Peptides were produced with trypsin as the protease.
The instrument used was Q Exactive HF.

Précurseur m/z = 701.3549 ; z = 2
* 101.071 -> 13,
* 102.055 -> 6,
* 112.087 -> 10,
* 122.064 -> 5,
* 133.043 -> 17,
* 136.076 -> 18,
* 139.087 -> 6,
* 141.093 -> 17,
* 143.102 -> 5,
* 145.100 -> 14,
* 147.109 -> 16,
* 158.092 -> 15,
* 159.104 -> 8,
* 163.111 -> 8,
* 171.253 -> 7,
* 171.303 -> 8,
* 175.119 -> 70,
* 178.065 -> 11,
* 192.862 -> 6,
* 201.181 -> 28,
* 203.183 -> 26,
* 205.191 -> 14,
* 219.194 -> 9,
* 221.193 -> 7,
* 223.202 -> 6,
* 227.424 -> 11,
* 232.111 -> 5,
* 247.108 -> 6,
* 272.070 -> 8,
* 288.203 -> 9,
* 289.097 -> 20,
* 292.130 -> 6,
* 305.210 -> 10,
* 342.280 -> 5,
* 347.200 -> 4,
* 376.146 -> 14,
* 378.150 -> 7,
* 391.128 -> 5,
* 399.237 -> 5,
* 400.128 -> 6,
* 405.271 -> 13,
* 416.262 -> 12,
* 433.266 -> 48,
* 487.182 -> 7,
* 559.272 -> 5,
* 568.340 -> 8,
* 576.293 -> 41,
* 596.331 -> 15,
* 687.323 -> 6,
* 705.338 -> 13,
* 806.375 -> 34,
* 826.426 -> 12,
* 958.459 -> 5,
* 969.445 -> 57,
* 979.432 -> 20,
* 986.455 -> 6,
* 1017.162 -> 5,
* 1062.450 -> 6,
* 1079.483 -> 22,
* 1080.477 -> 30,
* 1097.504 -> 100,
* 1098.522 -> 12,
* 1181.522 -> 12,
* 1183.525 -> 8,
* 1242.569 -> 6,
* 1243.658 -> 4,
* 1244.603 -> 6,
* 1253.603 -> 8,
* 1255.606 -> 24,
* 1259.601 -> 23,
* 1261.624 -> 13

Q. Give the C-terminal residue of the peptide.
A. Residue: arginine (R).

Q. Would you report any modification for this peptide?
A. Yes, it has an iTRAQ 8-plex tag on the N-terminus and carbamidomethylation on C5.

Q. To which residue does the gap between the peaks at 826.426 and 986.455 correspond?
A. The step is 160.029; cysteine (C) with carbamidomethylation has residue mass 160.031 and matches it.

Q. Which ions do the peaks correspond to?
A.
101.071 → immonium Q
102.055 → immonium E
112.087 → immonium R-NH3
133.043 → immonium C(cam)
136.076 → immonium Y
158.092 → y1-NH3
175.119 → y1
288.203 → y2
289.097 → int. C(cam)Q
305.210 → cleaved tag
391.128 → int. TEC(cam)
399.237 → y3-NH3
416.262 → y3
568.340 → a2
576.293 → y4
596.331 → b2
687.323 → y5-H2O
705.338 → y5
806.375 → y6
826.426 → b4
958.459 → a5
969.445 → y7
986.455 → b5

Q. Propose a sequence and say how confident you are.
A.
#1 (itraq8)-QYTEC(cam)QLR [99%]

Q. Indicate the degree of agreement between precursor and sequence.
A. Calculation gives m/z 701.3585, hence an error of -5.2 ppm.

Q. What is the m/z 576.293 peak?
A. You are looking at y4 at m/z 576.293, which corresponds to the last 4 residues (CQLR), charge 1+.